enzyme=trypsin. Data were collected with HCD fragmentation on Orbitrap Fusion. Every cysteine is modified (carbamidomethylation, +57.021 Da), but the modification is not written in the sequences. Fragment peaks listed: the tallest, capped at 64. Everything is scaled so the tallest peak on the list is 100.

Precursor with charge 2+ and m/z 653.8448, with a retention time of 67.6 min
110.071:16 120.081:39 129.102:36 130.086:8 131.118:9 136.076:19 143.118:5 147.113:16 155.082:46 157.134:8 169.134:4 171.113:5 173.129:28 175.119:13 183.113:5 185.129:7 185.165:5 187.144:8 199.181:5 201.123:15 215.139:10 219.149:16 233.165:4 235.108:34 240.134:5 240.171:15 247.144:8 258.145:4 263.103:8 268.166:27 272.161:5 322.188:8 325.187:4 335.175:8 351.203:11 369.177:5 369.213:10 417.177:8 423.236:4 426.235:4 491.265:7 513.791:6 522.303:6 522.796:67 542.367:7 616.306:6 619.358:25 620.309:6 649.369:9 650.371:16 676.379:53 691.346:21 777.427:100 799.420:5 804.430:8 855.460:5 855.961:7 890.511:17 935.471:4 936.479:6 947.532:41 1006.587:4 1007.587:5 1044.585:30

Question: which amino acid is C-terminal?
Arginine, i.e. R.

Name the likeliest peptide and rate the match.
DFPGITGPVTFR
Assignment confidence: confident, 99%

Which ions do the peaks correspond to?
{"F immonium": 120.081, "internal GI-28": 143.118, "internal PG": 155.082, "internal GI": 171.113, "internal VT-28": 173.129, "y1": 175.119, "internal VT-18": 183.113, "internal IT-28": 187.144, "internal VT": 201.123, "internal IT": 215.139, "a2": 235.108, "b2": 263.103, "internal PGI": 268.166, "internal GIT": 272.161, "y2": 322.188, "internal PGIT": 369.213, "b4": 417.177, "y3": 423.236, "internal PGITG": 426.235, "y10-18(2+)": 513.791, "y4": 522.303, "y10(2+)": 522.796, "y5": 619.358, "y6": 676.379, "y7": 777.427, "y8": 890.511, "y9": 947.532, "y10": 1044.585}

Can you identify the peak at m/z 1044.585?
The m/z 1044.585 peak is y10, meaning the last 10 residues (PGITGPVTFR), charge 1+.

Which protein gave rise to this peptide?
Amino acid ABC transporter, amino acid-binding protein LivJ/LivK-like (SMUL_0463, A0AA86AJS0, Sulfurospirillum multivorans), residues 357 to 368.

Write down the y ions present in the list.
y1, y2, y3, y4, y5, y6, y7, y8, y9 and y10.